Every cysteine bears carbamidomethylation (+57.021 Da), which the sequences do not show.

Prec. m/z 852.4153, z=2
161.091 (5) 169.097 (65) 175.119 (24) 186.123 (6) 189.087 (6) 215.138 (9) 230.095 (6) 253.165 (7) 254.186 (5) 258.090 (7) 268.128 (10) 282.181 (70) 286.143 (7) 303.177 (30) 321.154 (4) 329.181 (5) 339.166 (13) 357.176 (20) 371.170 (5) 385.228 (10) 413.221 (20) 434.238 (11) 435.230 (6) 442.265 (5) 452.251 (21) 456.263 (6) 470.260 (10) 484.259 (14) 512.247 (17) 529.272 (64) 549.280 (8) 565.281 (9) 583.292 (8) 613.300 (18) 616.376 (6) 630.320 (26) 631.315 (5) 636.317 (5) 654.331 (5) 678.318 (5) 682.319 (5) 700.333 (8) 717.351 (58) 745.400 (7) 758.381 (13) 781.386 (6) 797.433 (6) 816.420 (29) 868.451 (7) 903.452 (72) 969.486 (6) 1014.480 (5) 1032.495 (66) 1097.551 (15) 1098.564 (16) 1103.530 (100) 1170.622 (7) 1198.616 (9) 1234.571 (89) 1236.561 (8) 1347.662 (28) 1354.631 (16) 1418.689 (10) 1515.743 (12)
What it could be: {"STPALMAESVSTPEQR": 0.99}
Modified residues: none | Formula: C70H118N20O27S | Bond coverage: 13 of 15 | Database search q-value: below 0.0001 | Protein match: uroporphyrinogen-III C-methyltransferase (cobA-2, Q5LPH5) | Taxon: Ruegeria pomeroyi | Residues whose order the peaks leave open: S1-T2, P13-E14
Peaks accounted for: 1103.530: y10 | 1234.571: y11 | 903.452: y8 | 282.181: internal PAL | 1032.495: y9 | 169.097: internal PA | 529.272: y4 | 717.351: y6 | 303.177: y2 | 816.420: y7 | 1347.662: y12 | 630.320: y5 | 175.119: y1 | 452.251: b5-18 | 413.221: internal PALM | 357.176: b4 | 613.300: internal PALMAE | 512.247: y4-17 | 484.259: internal PALMA | 339.166: b4-18 | 758.381: y14(2+) | 1515.743: y14 | 470.260: b5 | 268.128: b3-18 | 1418.689: y13 | 583.292: b6-18 | 286.143: b3 | 189.087: b2 | 161.091: a2 | 1014.480: y9-18 | 442.265: a5 | 654.331: b7-18 | 329.181: a4
Likely also present: LRPGMIEATTQPCPSCHGTGLIR [z=3] - 616.376: y6 | 797.433: b7 | 1097.551: y10 | 1198.616: b11 | 1354.631: y12

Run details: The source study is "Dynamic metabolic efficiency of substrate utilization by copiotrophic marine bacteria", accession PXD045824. The study covers Alteromonas macleodii and Ruegeria pomeroyi DSS-3. Sample details: strain: DSS-3; material: cells; medium: acetate. Digestion: trypsin. Acquisition was done on Orbitrap Fusion.